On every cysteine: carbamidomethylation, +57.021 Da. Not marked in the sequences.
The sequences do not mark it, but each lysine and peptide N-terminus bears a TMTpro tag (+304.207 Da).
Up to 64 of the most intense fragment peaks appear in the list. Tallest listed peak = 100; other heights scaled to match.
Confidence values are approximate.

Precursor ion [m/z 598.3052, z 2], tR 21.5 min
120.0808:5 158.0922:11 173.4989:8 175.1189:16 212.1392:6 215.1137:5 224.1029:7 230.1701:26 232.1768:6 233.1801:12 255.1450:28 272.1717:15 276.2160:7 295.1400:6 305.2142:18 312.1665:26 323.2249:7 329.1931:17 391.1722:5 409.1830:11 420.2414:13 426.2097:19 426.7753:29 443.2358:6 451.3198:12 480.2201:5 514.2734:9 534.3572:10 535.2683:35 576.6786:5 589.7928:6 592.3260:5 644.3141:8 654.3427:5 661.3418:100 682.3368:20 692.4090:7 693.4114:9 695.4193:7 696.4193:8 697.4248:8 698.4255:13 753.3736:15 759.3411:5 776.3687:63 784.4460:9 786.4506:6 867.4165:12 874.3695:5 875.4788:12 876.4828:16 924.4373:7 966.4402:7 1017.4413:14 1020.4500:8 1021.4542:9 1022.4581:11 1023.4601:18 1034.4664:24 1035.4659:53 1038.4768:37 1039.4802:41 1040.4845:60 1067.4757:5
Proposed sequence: DDFANGPR
Confidence: almost certain, 99%
Mods: only the fixed ones; Intensity explained: 45%; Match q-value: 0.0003; Species: Rattus norvegicus; Order not fixed by the main ion series: none
Assignments:
120.0808 5 imm(F)
158.0922 11 y1-NH3+
173.4989 8 n/a
175.1189 16 y1+
212.1392 6 n/a
215.1137 5 n/a
224.1029 7 n/a
230.1701 26 n/a
232.1768 6 n/a
233.1801 12 n/a
255.1450 28 y2-NH3+
272.1717 15 y2+
276.2160 7 n/a
295.1400 6 n/a
305.2142 18 cleaved tag
312.1665 26 y3-NH3+
323.2249 7 n/a
329.1931 17 y3+
391.1722 5 n/a
409.1830 11 n/a
420.2414 13 b1+
426.2097 19 y4-NH3+
426.7753 29 n/a
443.2358 6 y4+
451.3198 12 n/a
480.2201 5 n/a
514.2734 9 y5+
534.3572 10 n/a
535.2683 35 b2+
576.6786 5 n/a
589.7928 6 parent-NH3++
592.3260 5 n/a
644.3141 8 y6-NH3+
654.3427 5 a3+
661.3418 100 y6+
682.3368 20 b3+
692.4090 7 n/a
693.4114 9 n/a
695.4193 7 n/a
696.4193 8 n/a
697.4248 8 n/a
698.4255 13 n/a
753.3736 15 b4+
759.3411 5 y7-NH3+
776.3687 63 y7+
784.4460 9 n/a
786.4506 6 n/a
867.4165 12 b5+
874.3695 5 n/a
875.4788 12 n/a
876.4828 16 n/a
924.4373 7 b6+
966.4402 7 n/a
1017.4413 14 n/a
1020.4500 8 n/a
1021.4542 9 n/a
1022.4581 11 n/a
1023.4601 18 n/a
1034.4664 24 n/a
1035.4659 53 n/a
1038.4768 37 n/a
1039.4802 41 n/a
1040.4845 60 n/a
1067.4757 5 n/a

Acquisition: The sample under study is from Rattus norvegicus. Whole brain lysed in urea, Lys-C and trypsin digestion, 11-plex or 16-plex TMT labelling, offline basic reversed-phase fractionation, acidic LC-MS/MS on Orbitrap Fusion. Conditions of this sample: material: whole brain. The digesting enzyme was trypsin. Fragmentation was carried out by HCD, with Orbitrap Fusion as the instrument.